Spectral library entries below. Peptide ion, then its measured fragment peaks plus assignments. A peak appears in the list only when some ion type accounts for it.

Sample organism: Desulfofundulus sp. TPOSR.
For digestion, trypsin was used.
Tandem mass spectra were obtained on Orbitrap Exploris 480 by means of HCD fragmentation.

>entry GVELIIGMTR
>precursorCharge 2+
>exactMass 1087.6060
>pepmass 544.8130
102.055   80 "immonium E"
129.103   528 "a2+"
157.098   396 "b2+"
175.120   110 "y1+"
215.139   71 "int EL-CO"
229.120   47 "int VE"
243.134   73 "int EL"
286.141   408 "b3+"
371.231   56 "a4+"
399.225   224 "b4+"
407.210   56 "y3+"
464.231   582 "y4+"
512.310   79 "b5+"
577.315   999 "y5+"
690.400   616 "y6+"
803.483   321 "y7+"
932.529   248 "y8+"
Chance of being right: 99%